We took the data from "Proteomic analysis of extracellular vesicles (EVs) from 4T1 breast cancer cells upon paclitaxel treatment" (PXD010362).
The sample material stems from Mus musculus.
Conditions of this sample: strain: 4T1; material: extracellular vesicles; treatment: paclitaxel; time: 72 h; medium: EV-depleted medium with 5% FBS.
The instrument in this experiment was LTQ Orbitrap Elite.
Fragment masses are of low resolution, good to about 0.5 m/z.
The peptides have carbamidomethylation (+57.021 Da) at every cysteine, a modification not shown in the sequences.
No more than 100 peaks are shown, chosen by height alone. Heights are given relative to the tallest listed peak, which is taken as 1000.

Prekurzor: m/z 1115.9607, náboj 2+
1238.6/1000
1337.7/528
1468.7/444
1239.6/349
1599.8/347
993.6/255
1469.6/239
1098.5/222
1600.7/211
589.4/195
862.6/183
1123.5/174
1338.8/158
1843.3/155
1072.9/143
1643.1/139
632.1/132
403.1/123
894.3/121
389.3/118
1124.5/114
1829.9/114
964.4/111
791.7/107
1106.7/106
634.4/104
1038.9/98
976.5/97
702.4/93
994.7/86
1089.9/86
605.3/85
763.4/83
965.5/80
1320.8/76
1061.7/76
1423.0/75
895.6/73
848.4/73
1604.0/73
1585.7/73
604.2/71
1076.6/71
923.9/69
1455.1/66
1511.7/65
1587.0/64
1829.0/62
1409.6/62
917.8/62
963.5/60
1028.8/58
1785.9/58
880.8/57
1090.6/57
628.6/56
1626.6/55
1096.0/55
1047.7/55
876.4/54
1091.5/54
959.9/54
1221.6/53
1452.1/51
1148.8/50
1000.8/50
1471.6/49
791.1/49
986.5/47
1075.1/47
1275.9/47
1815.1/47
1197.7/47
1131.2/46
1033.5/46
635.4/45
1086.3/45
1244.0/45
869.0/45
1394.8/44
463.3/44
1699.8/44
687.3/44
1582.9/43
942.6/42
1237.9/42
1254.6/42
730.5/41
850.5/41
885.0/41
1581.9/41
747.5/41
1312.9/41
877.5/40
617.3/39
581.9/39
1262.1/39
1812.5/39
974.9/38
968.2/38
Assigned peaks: y4 = 403.1 | y6 = 589.4 | y7 = 702.4 | y8 = 862.6 | y9 = 963.5 | y10 = 1123.5 | y11 = 1238.6 | y12 = 1337.7 | y13 = 1468.7 | y14 = 1599.8 | y15 = 1785.9 | b3 = 389.3 | b6 = 763.4 | b7 = 894.3 | b8 = 993.6 | b14 = 1699.8 | y11-NH3 = 1221.6 | b7-H2O = 876.4 | b8-NH3 = 976.5 | b9-H2O = 1090.6 | b12-H2O = 1511.7 | b8 M+1 = 994.7 | y10 M+1 = 1124.5 | y11 M+1 = 1239.6 | y12 M+1 = 1338.8 | y13 M+1 = 1469.6 | y14 M+1 = 1600.7
Candidate: PYQGWMMVDCTCLGEGNGR
Conf.: 99%
Share of listed intensity explained: 53%
Bonds covered: 13 of 18
Species: Mus musculus
Measured neutral mass: 2229.907 Da
Order not fixed by the main ion series: P1-Q3, G16-R19